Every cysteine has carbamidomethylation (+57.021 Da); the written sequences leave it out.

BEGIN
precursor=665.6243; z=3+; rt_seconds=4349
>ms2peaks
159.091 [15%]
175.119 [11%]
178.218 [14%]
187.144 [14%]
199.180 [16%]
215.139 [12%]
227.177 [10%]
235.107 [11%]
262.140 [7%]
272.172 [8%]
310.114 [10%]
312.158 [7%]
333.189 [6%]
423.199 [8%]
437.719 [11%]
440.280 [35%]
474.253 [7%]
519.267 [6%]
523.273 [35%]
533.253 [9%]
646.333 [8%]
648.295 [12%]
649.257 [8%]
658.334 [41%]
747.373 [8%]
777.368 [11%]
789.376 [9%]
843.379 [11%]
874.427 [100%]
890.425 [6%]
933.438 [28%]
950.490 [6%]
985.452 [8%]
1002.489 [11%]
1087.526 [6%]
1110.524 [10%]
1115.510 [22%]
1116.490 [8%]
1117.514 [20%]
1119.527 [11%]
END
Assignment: VGYYETDNYTMPSPAMR
Certainty: 90%
PTMs: none; Precursor mass error: -2.0 ppm; Organism: Homo sapiens; Residues whose order the peaks leave open: V1-Y9, P12-S13, P14-M16
Peak identities: y1 at 175.119, y4 at 474.253, y6 at 658.334, y7 at 789.376, y8 at 890.425

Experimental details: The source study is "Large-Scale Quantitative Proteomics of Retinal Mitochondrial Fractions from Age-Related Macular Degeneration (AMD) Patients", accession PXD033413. Material from Homo sapiens was analysed. Sample conditions: material: retinal pigment epithelium, organelle-enriched fraction; clinical group: early AMD (Minnesota Grading System stage 2). Peptides were generated by digestion with trypsin. Instrument for these spectra: Orbitrap Fusion Lumos.